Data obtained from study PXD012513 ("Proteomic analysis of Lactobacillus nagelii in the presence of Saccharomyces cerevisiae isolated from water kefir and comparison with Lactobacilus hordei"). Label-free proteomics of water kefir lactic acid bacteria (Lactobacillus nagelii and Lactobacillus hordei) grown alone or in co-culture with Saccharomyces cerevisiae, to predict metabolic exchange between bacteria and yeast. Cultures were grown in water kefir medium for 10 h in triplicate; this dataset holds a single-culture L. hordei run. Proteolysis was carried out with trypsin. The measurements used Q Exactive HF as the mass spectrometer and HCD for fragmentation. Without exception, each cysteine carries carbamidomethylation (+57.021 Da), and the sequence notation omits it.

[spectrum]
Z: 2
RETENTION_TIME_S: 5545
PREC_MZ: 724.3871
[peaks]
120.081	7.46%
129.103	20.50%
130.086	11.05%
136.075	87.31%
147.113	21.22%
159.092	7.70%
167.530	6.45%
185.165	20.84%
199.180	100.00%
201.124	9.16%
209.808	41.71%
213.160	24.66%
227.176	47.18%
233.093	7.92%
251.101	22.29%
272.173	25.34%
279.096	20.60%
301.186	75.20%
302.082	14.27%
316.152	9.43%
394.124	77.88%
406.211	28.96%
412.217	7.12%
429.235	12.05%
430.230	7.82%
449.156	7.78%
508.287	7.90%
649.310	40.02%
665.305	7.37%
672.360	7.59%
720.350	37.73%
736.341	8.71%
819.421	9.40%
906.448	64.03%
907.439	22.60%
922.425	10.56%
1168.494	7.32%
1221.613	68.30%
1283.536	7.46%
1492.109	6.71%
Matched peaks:
y1 +K	147.113
y3 +PG	301.186
y4 +E	430.230
y6 +EL	672.360
y7 +F	819.421
y8 +S	906.448
y11 +SDI	1221.613
b2 +IL	227.176
b4 +SD	429.235
y1-H2O	129.103
y1-NH3	130.086
y4-H2O	412.217
a2	199.180
LS internal	201.124
LSD internal	316.152
imm F	120.081
Suggested sequence: ILSDISFELEPGK (99%)
Modified residues: none
Theoretical neutral mass: 1446.7606 Da
Mass error: -0.7 ppm
Backbone bonds with an ion: 8 of 12
Source protein: Multidrug ABC transporter ATP-binding protein (BSQ49_01335, A0A3S6QMZ5)
Position in protein: 17-29
Species: Liquorilactobacillus hordei
Neutral mass: 1446.760 Da